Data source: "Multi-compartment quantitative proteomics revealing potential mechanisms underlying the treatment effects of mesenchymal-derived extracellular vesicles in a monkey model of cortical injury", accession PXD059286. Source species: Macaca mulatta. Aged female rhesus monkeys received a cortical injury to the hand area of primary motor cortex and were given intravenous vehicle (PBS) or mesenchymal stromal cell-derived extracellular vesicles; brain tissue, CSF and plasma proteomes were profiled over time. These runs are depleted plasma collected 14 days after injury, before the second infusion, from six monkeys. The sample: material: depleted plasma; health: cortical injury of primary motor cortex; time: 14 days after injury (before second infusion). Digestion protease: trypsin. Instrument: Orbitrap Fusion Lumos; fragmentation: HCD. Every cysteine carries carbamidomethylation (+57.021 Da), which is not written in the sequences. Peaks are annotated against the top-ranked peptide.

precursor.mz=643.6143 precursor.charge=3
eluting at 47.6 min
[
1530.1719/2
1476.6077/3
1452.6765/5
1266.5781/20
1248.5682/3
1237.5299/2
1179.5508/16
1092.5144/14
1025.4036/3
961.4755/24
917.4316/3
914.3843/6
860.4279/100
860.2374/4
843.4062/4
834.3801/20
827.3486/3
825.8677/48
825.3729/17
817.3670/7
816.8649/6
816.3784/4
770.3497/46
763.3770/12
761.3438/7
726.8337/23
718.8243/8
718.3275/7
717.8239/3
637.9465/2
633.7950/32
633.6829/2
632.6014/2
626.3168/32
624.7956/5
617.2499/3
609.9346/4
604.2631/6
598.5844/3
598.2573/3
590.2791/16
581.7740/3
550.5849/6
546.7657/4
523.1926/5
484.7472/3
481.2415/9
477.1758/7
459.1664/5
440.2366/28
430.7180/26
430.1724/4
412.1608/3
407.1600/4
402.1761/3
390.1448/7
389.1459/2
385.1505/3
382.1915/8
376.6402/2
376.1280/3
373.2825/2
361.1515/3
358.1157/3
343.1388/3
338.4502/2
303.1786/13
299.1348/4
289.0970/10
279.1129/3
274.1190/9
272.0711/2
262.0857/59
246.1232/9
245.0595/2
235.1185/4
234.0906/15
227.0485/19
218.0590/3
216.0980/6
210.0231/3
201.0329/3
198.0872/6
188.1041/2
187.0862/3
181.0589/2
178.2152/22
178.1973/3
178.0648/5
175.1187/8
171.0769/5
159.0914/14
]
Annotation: 175.1187 = y1, 303.1786 = y2, 440.2366 = y3, 626.3168 = y4, 763.3770 = y5, 382.1915 = y5^2, 860.4279 = y6, 430.7180 = y6^2, 961.4755 = y7, 481.2415 = y7^2, 1092.5144 = y8, 546.7657 = y8^2, 1179.5508 = y9, 590.2791 = y9^2, 1266.5781 = y10, 633.7950 = y10^2, 726.8337 = y11^2, 770.3497 = y12^2, 834.3801 = y13^2, 609.9346 = y14^3, 262.0857 = b2, 390.1448 = b3, 477.1758 = b4, 843.4062 = y6-NH3, 1248.5682 = y10-H2O, 717.8239 = y11-H2O^2, 718.3275 = y11-NH3^2, 761.3438 = y12-H2O^2, 825.3729 = y13-H2O^2, 825.8677 = y13-NH3^2, 459.1664 = b4-H2O, 234.0906 = a2, 188.1041 = internal QS-CO, 198.0872 = internal QS-H2O, 216.0980 = internal QS, 235.1185 = internal PH, 246.1232 = internal SW-CO, 274.1190 = internal SW, 289.0970 = internal CQ, 343.1388 = internal SWS-H2O, 358.1157 = internal CQS-H2O, 361.1515 = internal SWS, 376.1280 = internal CQS, 402.1761 = internal QSW, 407.1600 = internal SSMT, 159.0914 = Imm-W, 718.8243 = y11-NH3^2 iso1
Peptide: TCQSWSSMTPHWHQR [almost certain]
Modified residues: only the fixed ones | Chemical formula: C82H117N27O24S2 | Calculated monoisotopic mass: 1927.8206 Da | Precursor error: +0.2 ppm | Bonds covered: 14 of 14 | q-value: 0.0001 | Observed mass: 1927.821 Da | Order taken from the database: none